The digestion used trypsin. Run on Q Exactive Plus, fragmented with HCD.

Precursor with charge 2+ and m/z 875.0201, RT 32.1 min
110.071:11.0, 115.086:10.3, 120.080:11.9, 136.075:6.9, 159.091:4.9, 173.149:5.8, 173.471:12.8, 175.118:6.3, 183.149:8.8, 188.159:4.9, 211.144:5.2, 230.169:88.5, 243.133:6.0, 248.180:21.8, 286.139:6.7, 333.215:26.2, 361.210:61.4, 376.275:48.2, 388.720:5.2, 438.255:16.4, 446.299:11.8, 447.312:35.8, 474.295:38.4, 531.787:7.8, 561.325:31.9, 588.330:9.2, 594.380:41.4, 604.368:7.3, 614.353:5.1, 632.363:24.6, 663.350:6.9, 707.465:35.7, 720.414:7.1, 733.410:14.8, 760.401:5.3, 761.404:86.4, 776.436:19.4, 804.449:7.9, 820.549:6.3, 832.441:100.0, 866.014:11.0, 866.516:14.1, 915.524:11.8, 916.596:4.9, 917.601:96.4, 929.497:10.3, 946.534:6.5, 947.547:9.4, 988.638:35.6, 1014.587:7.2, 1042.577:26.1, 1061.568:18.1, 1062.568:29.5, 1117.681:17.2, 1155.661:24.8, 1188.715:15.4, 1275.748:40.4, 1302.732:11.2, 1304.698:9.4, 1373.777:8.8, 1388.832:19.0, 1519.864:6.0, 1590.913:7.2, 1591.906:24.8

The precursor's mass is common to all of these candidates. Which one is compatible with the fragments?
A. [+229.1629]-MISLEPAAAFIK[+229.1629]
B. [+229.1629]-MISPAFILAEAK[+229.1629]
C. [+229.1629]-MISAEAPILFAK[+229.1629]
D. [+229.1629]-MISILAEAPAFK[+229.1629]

Final answer: C, [+229.1629]-MISAEAPILFAK[+229.1629]. Ion matches (b and y): 10 for A, 10 for B, 22 for C and 10 for D.

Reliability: 99%
Ion assignments:
120.080,imm. F
183.149,internal-PI-CO
211.144,internal-PI
230.169,tag ion
333.215,a1
361.210,b1
376.275,y1
446.299,a2
447.312,y2
474.295,b2
561.325,b3
594.380,y3
604.368,a4
614.353,b4-H2O
632.363,b4
707.465,y4
733.410,a5
761.404,b5
804.449,a6
820.549,y5
832.441,b6
866.014,precursor-H2O++
866.516,precursor-H2O++ isotope
917.601,y6
929.497,b7
988.638,y7
1014.587,a8
1042.577,b8
1117.681,y8
1155.661,b9
1188.715,y9
1275.748,y10
1302.732,b10
1373.777,b11
1388.832,y11